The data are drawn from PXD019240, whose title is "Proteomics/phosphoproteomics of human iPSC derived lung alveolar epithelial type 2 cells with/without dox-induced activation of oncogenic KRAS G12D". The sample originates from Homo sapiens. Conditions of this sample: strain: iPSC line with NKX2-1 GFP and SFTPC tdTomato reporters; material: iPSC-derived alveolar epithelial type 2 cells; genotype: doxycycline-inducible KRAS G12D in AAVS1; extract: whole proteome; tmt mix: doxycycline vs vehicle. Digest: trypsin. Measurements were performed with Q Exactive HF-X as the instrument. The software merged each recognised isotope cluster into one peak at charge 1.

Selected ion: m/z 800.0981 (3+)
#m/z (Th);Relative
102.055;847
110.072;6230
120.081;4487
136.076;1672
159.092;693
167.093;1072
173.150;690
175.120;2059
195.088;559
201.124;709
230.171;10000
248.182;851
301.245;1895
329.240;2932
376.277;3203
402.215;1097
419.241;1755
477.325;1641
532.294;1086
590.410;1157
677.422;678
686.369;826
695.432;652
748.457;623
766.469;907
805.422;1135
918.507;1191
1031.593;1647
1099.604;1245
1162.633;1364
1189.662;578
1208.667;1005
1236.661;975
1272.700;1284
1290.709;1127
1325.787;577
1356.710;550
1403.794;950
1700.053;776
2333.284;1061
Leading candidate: (tmt)-VPPATAFEGHMLLSGLEPFR (prob. 0.99)
Modified residues: a TMT 6/10/11-plex tag on the N-terminus | Chemical formula: C108[13C]4H173N26[15N]O29S | Calculated mass: 2397.2718 Da | From protein: Methionine synthase (MTR, Q99707) | Position in protein: 345-364 | Neutral mass: 2397.272 Da
Peak assignments: E immonium at 102.055 | H immonium at 110.072 | F immonium at 120.081 | internal GH-CO at 167.093 | y1 at 175.120 | internal GH at 195.088 | internal LS at 201.124 | whole tag at 230.171 | a1 at 301.245 | b1 at 329.240 | y3-NH3 at 402.215 | y3 at 419.241 | b5-H2O at 677.422 | b5 at 695.432 | b6-H2O at 748.457 | b6 at 766.469 | y7 at 805.422 | y8 at 918.507 | y9 at 1031.593 | b9 at 1099.604 | y10 at 1162.633 | a10 at 1208.667 | b10 at 1236.661 | y12 at 1356.710